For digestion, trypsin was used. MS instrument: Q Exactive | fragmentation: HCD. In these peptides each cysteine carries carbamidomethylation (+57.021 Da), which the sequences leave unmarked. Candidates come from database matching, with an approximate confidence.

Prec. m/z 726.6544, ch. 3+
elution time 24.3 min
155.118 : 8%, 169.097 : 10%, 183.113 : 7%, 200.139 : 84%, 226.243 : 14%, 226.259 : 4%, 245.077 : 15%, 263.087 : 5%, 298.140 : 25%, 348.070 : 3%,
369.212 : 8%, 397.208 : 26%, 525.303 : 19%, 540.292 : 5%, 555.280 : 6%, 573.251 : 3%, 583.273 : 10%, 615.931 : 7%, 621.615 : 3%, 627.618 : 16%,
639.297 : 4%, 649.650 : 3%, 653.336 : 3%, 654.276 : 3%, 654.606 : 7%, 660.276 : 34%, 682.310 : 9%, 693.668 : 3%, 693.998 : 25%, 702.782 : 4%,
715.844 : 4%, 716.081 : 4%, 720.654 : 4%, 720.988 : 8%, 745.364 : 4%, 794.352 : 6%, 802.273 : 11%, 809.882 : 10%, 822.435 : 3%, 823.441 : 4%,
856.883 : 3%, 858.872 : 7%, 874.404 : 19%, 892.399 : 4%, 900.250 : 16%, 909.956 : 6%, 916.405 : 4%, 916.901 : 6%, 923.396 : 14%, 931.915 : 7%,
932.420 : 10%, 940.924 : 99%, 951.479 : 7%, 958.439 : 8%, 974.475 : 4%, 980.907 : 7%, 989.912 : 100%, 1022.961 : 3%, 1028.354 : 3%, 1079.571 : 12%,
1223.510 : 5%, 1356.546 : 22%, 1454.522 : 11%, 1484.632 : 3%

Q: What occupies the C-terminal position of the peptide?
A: Residue: aspartate (D).

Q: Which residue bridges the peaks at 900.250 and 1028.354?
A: The gap amounts to 128.104; the matching residue is lysine (K) at residue mass 128.095.

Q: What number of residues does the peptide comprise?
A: Its length is 19 residues.

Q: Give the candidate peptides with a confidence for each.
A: AKPAEVKPAEEKPES(+79.97)DEED
How sure: 0.99

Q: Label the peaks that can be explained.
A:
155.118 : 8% [unassigned], 169.097 : 10% [int. PA], 183.113 : 7% [b(2)-NH3+], 200.139 : 84% [b(2)+], 226.243 : 14% [unassigned], 226.259 : 4% [unassigned], 245.077 : 15% [y(2)-H2O+], 263.087 : 5% [y(2)+], 298.140 : 25% [int. PAE], 348.070 : 3% [unassigned],
369.212 : 8% [unassigned], 397.208 : 26% [int. PAEV], 525.303 : 19% [int. PAEVK], 540.292 : 5% [unassigned], 555.280 : 6% [int. PAEEK], 573.251 : 3% [unassigned], 583.273 : 10% [unassigned], 615.931 : 7% [unassigned], 621.615 : 3% [unassigned], 627.618 : 16% [unassigned],
639.297 : 4% [unassigned], 649.650 : 3% [unassigned], 653.336 : 3% [unassigned], 654.276 : 3% [unassigned], 654.606 : 7% [unassigned], 660.276 : 34% [y(17)+++], 682.310 : 9% [unassigned], 693.668 : 3% [unassigned], 693.998 : 25% [prec-H3PO4+++], 702.782 : 4% [unassigned],
715.844 : 4% [unassigned], 716.081 : 4% [unassigned], 720.654 : 4% [prec-H2O+++], 720.988 : 8% [prec-H2O+++ 13C], 745.364 : 4% [unassigned], 794.352 : 6% [unassigned], 802.273 : 11% [y(7)-H3PO4+], 809.882 : 10% [unassigned], 822.435 : 3% [unassigned], 823.441 : 4% [unassigned],
856.883 : 3% [y(15)-H3PO4++], 858.872 : 7% [unassigned], 874.404 : 19% [unassigned], 892.399 : 4% [y(16)-H3PO4++], 900.250 : 16% [y(7)+], 909.956 : 6% [unassigned], 916.405 : 4% [unassigned], 916.901 : 6% [unassigned], 923.396 : 14% [unassigned], 931.915 : 7% [unassigned],
932.420 : 10% [unassigned], 940.924 : 99% [y(17)-H3PO4++], 951.479 : 7% [unassigned], 958.439 : 8% [b(17)++], 974.475 : 4% [unassigned], 980.907 : 7% [y(17)-H2O++], 989.912 : 100% [y(17)++], 1022.961 : 3% [b(18)++], 1028.354 : 3% [y(8)+], 1079.571 : 12% [unassigned],
1223.510 : 5% [unassigned], 1356.546 : 22% [y(12)-H3PO4+], 1454.522 : 11% [y(12)+], 1484.632 : 3% [y(13)-H3PO4+]